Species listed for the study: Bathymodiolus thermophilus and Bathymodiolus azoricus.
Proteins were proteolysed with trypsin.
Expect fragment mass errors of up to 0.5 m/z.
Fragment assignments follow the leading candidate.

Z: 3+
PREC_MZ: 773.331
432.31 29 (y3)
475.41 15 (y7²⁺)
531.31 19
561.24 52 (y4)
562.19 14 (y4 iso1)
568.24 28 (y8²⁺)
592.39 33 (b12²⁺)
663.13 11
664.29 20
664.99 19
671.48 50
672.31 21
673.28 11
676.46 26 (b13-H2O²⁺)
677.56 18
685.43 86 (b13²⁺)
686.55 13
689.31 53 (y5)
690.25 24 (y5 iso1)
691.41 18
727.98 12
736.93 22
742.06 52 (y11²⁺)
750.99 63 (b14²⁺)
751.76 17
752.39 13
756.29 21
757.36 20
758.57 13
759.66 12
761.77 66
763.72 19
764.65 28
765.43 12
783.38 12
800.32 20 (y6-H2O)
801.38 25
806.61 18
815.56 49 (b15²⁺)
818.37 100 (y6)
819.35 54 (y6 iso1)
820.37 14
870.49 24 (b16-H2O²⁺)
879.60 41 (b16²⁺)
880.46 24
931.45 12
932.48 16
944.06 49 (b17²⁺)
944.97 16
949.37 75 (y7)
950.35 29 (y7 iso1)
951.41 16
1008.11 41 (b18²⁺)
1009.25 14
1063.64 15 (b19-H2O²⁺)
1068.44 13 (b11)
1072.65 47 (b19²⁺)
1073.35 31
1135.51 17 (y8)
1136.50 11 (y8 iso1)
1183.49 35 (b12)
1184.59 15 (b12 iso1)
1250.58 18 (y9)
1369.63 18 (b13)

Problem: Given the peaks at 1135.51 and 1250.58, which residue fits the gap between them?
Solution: Observed 115.07, residue mass 115.03, matched to aspartate (D).

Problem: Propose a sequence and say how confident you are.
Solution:
1) IGEVHDGGATMDWMEQEQER (0.99)

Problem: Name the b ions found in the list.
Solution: b11, b12, b13, b14, b15, b16, b17, b18 and b19.